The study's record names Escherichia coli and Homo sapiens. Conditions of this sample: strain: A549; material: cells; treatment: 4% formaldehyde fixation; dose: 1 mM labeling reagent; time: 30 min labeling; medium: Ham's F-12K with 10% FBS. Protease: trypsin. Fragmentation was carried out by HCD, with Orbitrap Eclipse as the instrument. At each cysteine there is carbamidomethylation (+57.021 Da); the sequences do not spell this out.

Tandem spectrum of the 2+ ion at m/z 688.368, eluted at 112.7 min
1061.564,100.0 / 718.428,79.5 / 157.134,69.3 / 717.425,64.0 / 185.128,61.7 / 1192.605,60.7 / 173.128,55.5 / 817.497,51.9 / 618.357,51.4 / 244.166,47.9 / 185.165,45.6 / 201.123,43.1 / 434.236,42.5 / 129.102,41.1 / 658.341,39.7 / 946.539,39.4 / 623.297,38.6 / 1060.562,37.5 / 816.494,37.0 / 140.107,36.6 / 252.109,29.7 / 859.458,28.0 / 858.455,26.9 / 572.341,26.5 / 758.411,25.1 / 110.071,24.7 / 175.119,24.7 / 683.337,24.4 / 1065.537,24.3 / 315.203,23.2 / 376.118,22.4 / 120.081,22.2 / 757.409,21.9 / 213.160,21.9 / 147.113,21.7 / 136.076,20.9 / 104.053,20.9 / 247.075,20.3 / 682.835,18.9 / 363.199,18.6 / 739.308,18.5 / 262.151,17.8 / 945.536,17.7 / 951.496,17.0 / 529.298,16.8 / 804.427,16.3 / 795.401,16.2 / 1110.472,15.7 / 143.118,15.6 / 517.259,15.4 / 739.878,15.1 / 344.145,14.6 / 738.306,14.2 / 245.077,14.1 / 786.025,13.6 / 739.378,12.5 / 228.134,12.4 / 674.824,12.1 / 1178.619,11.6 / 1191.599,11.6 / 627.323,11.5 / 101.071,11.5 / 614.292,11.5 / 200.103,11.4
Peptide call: ALMDEVVK[+56.0262]ATSR
Posterior probability: 0.90
Runners-up: none close
PTMs: propionylation on K8; Chemical formula: C58H102N16O20S; Observed mass: 1374.721 Da; Stretches of unproven order: A1-L2
Labelled peaks: 104.053 immonium M; 157.134 a2; 175.119 y1; 185.128 b2; 262.151 y2; 344.145 int(DEV); 363.199 y3; 376.118 int(MDE); 434.236 y4; 618.357 y5; 717.425 y6; 816.494 y7; 945.536 y8; 1060.562 y9; 1191.599 y10